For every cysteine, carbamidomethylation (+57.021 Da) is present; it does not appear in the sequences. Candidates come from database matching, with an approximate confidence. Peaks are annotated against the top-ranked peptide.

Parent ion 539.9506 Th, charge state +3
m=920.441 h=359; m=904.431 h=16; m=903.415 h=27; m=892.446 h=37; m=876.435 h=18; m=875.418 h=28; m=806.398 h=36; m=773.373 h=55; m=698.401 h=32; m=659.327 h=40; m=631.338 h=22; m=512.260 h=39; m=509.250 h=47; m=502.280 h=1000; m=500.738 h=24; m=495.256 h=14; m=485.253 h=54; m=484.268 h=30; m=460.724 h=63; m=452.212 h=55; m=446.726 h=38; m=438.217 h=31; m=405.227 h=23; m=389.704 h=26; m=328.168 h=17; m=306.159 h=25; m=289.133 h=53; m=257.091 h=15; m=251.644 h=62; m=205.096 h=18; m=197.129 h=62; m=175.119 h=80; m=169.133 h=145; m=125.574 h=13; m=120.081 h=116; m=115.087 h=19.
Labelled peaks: y1 +R 175.119, y2 +M 306.159, y3 +V 405.227, y4 +P 502.280, y4²⁺ 251.644, y6 +PV 698.401, b2 +FG 205.096, b5 +GLH 512.260, b6 +F 659.327, b7 +F 806.398, b8 +N 920.441, b8²⁺ 460.724, b9²⁺ +P 509.250, y2-NH3 289.133, y4-H2O 484.268, y4-NH3 485.253, b8-NH3 903.415, b8-NH3²⁺ 452.212, b9-NH3²⁺ 500.738, a6 631.338, a8 892.446, PV-CO internal 169.133, PV internal 197.129, PVM internal 328.168, imm(F) 120.081
Match: FGGLHFFNPVPVMR
Reliability: firm
PTMs: none
Monoisotopic mass: 1616.8286 Da
Backbone bonds with an ion: 10 of 13
Protein: 3-hydroxyacyl-CoA dehydrogenase (PSYICH_LOCUS2114, A0A9P0CJ37)
Protein's organism: Psylliodes chrysocephalus

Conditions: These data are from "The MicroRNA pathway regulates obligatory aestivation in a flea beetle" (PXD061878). In terms of species, the sample is from Psylliodes chrysocephalus. Conditions of this sample: material: whole body, adult females (pool of 4). The proteins were cleaved with trypsin. Data were collected with HCD fragmentation on Q Exactive.